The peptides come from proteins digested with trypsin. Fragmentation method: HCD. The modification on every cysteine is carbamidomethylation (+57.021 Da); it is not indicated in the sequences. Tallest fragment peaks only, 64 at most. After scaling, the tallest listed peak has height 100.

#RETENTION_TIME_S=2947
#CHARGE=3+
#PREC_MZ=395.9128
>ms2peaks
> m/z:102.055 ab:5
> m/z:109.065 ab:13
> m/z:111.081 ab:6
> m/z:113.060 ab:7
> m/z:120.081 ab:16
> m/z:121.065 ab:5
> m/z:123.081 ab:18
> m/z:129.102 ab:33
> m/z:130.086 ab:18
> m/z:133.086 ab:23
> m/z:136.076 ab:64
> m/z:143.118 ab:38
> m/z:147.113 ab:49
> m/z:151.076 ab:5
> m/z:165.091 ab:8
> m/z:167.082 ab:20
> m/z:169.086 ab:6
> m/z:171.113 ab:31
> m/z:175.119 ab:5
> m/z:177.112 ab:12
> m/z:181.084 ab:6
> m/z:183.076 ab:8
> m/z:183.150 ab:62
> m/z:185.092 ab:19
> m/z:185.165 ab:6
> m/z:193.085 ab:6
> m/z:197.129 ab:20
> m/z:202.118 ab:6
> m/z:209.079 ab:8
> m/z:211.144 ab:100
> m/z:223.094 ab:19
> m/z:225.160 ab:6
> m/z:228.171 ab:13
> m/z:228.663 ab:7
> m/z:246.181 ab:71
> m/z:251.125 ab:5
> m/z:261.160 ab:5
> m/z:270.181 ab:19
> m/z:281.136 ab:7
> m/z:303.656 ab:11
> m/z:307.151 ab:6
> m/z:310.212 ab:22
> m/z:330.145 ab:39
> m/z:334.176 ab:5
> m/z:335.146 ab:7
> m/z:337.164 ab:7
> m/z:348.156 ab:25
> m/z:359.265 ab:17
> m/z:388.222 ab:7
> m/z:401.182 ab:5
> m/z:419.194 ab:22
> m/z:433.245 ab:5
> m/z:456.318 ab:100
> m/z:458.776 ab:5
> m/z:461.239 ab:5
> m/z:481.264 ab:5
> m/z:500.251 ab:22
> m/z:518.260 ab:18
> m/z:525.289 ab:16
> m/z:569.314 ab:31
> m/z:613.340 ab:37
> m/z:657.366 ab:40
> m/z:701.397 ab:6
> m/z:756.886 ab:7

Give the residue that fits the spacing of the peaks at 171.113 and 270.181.
The peaks are 99.068 apart, matching valine (V) with residue mass 99.068.

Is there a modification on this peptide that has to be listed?
No, there is none to report.

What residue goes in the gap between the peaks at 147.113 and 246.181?
A difference of 99.068 is observed; it matches valine (V), residue mass 99.068.

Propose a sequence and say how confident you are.
- AVVPSYIPLVK	0.99

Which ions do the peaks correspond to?
- 129.102: y1-H2O
- 130.086: y1-NH3
- 136.076: immonium Y
- 143.118: a2
- 147.113: y1
- 171.113: b2
- 228.171: y2-H2O
- 228.663: y4^2
- 246.181: y2
- 270.181: b3
- 310.212: internal PLV
- 330.145: internal PSY-H2O
- 348.156: internal PSY
- 359.265: y3
- 456.318: y4
- 458.776: y8^2
- 461.239: internal PSYI